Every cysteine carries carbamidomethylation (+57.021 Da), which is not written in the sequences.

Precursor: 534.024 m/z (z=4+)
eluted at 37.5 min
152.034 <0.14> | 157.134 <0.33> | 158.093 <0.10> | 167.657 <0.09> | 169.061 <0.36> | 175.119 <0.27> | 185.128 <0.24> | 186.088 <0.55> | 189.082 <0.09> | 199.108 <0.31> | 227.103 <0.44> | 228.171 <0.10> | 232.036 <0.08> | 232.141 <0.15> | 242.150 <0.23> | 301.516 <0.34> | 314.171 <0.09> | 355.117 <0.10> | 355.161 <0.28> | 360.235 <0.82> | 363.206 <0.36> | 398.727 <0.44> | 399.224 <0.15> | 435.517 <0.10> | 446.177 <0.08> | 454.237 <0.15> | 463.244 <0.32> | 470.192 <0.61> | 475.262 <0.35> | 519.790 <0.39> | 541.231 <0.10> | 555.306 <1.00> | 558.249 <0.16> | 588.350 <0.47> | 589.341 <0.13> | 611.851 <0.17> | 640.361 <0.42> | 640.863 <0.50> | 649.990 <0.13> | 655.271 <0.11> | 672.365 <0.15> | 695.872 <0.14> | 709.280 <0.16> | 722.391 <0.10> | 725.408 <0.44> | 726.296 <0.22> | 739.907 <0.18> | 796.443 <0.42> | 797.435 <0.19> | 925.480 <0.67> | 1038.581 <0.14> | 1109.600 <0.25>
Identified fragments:
* 175.119 = y(1) +R
* 232.141 = y(2) +G
* 360.235 = y(3) +K
* 475.262 = y(4) +D
* 588.350 = y(5) +L
* 725.408 = y(6) +H
* 363.206 = y(6)^2+
* 796.443 = y(7) +A
* 398.727 = y(7)^2+
* 925.480 = y(8) +E
* 463.244 = y(8)^2+
* 1038.581 = y(9) +I
* 519.790 = y(9)^2+
* 1109.600 = y(10) +A
* 555.306 = y(10)^2+
* 611.851 = y(11)^2+ +I
* 640.361 = y(12)^2+ +G
* 739.907 = y(14)^2+ +AQ
* 797.435 = y(15)^2+ +D
* 649.990 = y(18)^3+ +PEQ
* 186.088 = b(2) +AN
* 655.271 = b(6)
* 726.296 = b(7) +A
* 454.237 = y(8)-18^2+
* 695.872 = y(13)-17^2+
* 169.061 = b(2)-17
* 709.280 = b(7)-17
* 158.093 = a(2)
* 157.134 = internal IA-28
* 185.128 = internal IA
* 199.108 = internal PE-28
* 227.103 = internal PE
* 242.150 = internal GIA
* 314.171 = internal AIE
* 355.161 = internal PEQ
* 470.192 = internal PEQD
* 640.863 = y(12)^2+ isotope
Peptide call: ANPEQDAQGIAIEAHLDKGR (0.99)
Mods: none
Backbone bonds with an ion: 16 of 19
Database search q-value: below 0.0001
Measured neutral mass: 2132.067 Da

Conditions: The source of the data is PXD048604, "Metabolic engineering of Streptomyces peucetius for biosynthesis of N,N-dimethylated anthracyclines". Origin (species): Streptomyces peucetius subsp. caesius. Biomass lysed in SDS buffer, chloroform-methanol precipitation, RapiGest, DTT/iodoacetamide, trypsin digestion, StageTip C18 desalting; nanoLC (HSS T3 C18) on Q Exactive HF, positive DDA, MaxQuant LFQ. Proteins were subjected to digestion with trypsin. For these measurements the instrument was Q Exactive HF and fragmentation was done by HCD.